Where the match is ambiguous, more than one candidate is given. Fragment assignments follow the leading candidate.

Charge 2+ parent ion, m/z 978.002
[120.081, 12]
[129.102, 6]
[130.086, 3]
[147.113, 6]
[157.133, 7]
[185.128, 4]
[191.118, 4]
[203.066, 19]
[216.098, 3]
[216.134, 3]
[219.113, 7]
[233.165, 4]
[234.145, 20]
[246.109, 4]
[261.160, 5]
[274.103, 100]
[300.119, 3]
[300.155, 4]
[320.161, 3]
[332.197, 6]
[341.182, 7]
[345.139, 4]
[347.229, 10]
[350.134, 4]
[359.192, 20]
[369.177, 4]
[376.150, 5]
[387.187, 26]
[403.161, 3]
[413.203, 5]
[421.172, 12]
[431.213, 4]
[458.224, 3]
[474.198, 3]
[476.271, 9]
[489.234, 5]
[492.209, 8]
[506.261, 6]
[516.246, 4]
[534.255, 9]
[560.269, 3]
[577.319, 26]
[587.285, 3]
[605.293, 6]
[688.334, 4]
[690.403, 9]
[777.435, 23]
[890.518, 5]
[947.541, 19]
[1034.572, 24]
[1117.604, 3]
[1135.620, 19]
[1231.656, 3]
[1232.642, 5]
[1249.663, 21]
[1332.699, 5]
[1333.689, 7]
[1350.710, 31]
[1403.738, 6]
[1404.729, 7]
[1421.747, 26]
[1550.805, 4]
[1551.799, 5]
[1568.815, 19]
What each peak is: 147.113 -> y1 +K, 234.145 -> y2 +S, 347.229 -> y3 +I, 476.271 -> y4 +E, 577.319 -> y5 +T, 690.403 -> y6 +I, 777.435 -> y7 +S, 890.518 -> y8 +L, 947.541 -> y9 +G, 1034.572 -> y10 +S, 1135.620 -> y11 +T, 1249.663 -> y12 +N, 1350.710 -> y13 +T, 1421.747 -> y14 +A, 1568.815 -> y15 +F, 203.066 -> b2 +SD, 274.103 -> b3 +A, 387.187 -> b4 +I, 534.255 -> b5 +F, 605.293 -> b6 +A, 129.102 -> y1-H2O, 130.086 -> y1-NH3, 216.134 -> y2-H2O, 1117.604 -> y11-H2O, 1231.656 -> y12-H2O, 1232.642 -> y12-NH3, 1332.699 -> y13-H2O, 1333.689 -> y13-NH3, 1403.738 -> y14-H2O, 1404.729 -> y14-NH3, 1550.805 -> y15-H2O, 1551.799 -> y15-NH3, 369.177 -> b4-H2O, 516.246 -> b5-H2O, 587.285 -> b6-H2O, 688.334 -> b7-H2O, 246.109 -> a3, 359.192 -> a4, 506.261 -> a5, 157.133 -> int(AI-CO), 185.128 -> int(AI), 191.118 -> int(FA-CO), 216.098 -> int(TN), 219.113 -> int(FA), 233.165 -> int(IF-CO), 261.160 -> int(IF), 300.155 -> int(DAI), 320.161 -> int(FAT), 332.197 -> int(AIF), 431.213 -> int(SITE), 120.081 -> Imm-F
Match: SDAIFATNTSGLSITEISK
Confidence in the match: very high, 99%
Elemental formula: C84H139N21O32
Calculated mass: 1953.9895 Da
Explained intensity: 90%
Bonds covered: 17 of 18
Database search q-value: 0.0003
Measured neutral mass: 1953.989 Da

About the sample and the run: Digestion: trypsin. Instrument: Orbitrap Exploris 480; fragmentation: HCD.